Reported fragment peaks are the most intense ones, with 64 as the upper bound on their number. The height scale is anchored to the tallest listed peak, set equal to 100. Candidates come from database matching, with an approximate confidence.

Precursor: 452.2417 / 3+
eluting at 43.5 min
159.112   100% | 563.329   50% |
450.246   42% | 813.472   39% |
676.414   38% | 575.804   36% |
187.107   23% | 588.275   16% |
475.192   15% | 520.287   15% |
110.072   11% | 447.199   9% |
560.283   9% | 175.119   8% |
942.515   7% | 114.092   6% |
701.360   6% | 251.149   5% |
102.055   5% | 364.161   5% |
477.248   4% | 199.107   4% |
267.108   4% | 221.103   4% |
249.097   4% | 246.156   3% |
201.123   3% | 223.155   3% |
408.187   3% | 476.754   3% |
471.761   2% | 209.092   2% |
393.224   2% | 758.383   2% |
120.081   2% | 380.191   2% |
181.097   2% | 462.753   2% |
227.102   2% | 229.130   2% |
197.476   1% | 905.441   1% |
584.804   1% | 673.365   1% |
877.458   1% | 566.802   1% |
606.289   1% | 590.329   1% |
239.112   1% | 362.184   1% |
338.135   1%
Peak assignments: 175.119: y_1 | 246.156: y_2 | 393.224: y_3 | 450.246: y_4 | 563.329: y_5 | 676.414: y_6 | 813.472: y_7 | 942.515: y_8 | 471.761: y_8 2+ | 520.287: y_9 2+ | 584.804: y_10 2+ | 187.107: b_2 | 229.130: y_2-NH3 | 462.753: y_8-H2O 2+ | 575.804: y_10-H2O 2+ | 159.112: a_2 | 199.107: internal EP-CO | 209.092: internal EP-H2O | 223.155: internal HL-CO | 227.102: internal EP | 239.112: internal EH-CO | 249.097: internal EH-H2O | 251.149: internal HL | 267.108: internal EH | 362.184: internal EHL-H2O | 364.161: internal PEH | 380.191: internal EHL | 477.248: internal PEHL | 590.329: internal PEHLI | 102.055: imm. E | 110.072: imm. H | 120.081: imm. F
Call: SVEPEHLIGFAR
Est. probability: 99%
Molecular formula: C61H95N17O18; Error: -0.6 ppm; Protein: Ribosome assembly protein 1 (SMACR_00094, A0A8S8ZSA5); Position in protein: 507-518; Protein's organism: Sordaria macrospora; Precursor neutral mass: 1353.703 Da

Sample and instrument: The sample comes from Sordaria macrospora. The digest was prepared with trypsin.